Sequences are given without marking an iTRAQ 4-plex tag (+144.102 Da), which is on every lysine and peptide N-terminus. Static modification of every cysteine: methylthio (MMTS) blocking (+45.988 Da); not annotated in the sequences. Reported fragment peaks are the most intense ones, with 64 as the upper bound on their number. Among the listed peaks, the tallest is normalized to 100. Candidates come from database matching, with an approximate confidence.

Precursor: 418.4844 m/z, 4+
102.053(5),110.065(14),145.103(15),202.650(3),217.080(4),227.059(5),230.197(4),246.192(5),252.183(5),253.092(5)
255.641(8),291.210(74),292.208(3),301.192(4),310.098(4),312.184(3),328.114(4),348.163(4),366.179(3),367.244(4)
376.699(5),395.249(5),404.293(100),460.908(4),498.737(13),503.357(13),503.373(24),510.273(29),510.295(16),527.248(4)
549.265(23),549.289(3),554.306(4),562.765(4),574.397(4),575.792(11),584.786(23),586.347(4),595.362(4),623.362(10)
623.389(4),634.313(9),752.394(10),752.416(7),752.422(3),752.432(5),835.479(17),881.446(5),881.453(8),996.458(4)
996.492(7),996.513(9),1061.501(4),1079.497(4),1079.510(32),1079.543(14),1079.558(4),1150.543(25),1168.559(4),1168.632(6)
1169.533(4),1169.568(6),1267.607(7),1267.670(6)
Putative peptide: IHDLEEDTAVLK
Conf.: 99%
Lower-ranked matches: none found
Mass error: -2.7 ppm; Bond coverage: 10 of 11; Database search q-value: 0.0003; Neutral mass: 1669.908 Da
Fragment matches:
- imm E, 102.05
- y2(2+), 202.65
- int(DT), 217.08
- a1, 230.20
- y3(2+), 252.18
- int(HD), 253.09
- b3(2+), 255.64
- y1, 291.21
- b4(2+), 312.18
- b5(2+), 376.70
- b2, 395.25
- y2, 404.29
- b7(2+), 498.74
- y3, 503.37
- b3, 510.27
- b8(2+), 549.27
- y4, 574.40
- b9(2+), 584.79
- a4, 595.36
- b4, 623.36
- b10(2+), 634.31
- b5, 752.42
- b6, 881.45
- b7, 996.49
- b8-H2O, 1079.51
- b9-H2O, 1150.54
- b9, 1168.56
- b10, 1267.61

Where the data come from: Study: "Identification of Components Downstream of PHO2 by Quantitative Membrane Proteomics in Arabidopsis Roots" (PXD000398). The origin of the sample is Arabidopsis thaliana. The sample: material: root; fraction: SCX fraction 48. The proteins were cleaved with trypsin. Mass spectrometer: TripleTOF 5600.